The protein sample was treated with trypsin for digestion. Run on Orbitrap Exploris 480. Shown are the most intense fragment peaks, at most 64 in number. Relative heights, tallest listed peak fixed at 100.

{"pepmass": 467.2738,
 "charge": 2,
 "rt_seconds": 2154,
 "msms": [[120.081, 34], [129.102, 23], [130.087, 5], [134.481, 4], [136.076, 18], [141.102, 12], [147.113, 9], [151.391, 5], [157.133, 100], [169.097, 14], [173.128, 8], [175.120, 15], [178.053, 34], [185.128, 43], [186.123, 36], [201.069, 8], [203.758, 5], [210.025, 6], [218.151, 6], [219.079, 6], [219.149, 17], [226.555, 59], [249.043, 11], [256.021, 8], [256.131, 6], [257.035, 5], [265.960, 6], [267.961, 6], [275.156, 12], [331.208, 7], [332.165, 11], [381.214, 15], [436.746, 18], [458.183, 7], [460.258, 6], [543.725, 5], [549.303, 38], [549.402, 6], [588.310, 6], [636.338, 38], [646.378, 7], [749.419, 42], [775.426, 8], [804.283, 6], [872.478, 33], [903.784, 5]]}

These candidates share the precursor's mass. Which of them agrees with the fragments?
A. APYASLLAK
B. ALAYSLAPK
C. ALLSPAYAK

Selected: C, ALLSPAYAK. The matched b and y ions number 4 for A, 3 for B and 8 for C.

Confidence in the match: almost certain
Identified fragments: 129.102 -> y1-18, 130.087 -> y1-17, 136.076 -> imm. Y, 141.102 -> internal PA-28, 147.113 -> y1, 157.133 -> a2, 169.097 -> internal PA, 185.128 -> b2, 218.151 -> y2, 256.131 -> internal SPA, 275.156 -> y5^2, 381.214 -> y3, 549.303 -> y5, 636.338 -> y6, 749.419 -> y7